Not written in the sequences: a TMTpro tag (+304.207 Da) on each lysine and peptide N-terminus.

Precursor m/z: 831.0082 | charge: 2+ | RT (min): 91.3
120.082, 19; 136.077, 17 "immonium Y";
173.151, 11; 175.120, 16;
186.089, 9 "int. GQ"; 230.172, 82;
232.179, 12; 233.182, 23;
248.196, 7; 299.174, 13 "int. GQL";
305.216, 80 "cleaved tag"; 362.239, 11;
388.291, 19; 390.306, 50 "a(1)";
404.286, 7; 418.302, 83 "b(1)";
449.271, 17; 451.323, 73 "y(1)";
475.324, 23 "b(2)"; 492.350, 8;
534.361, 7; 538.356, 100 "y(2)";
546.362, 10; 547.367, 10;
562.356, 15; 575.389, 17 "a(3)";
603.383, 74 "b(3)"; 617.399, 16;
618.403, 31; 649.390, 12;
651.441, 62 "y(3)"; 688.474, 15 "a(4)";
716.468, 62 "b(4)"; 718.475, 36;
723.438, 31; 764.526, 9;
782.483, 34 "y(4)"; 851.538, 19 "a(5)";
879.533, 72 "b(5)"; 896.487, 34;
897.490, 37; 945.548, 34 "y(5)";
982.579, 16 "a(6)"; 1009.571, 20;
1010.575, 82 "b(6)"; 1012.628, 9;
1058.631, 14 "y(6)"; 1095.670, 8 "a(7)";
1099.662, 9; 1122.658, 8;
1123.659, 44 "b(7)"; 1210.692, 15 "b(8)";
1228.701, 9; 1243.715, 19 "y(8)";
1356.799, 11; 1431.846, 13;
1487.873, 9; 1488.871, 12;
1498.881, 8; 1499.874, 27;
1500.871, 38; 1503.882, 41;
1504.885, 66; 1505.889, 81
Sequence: IGQLYMISK
Certainty: 99%
Other possibilities: none
Molecular formula: C64[13C]14H131N13[15N]4O19S | Bonds covered: 8 of 8 | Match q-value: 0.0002 | Protein match: Cytoplasmic phosphatidylinositol transfer protein 1 (Pitpnc1, Q8K4R4) | Residues: 19-27 | Organism: Mus musculus | Observed mass: 1660.002 Da | Order not fixed by the main ion series: none

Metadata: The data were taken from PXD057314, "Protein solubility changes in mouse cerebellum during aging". In terms of species, the sample is from Mus musculus. Conditions of this sample: run type: fraction series; material: cerebellum; fraction: 42. Proteins were cut into peptides with trypsin. The instrument in this experiment was Orbitrap Exploris 480; ions were fragmented by HCD.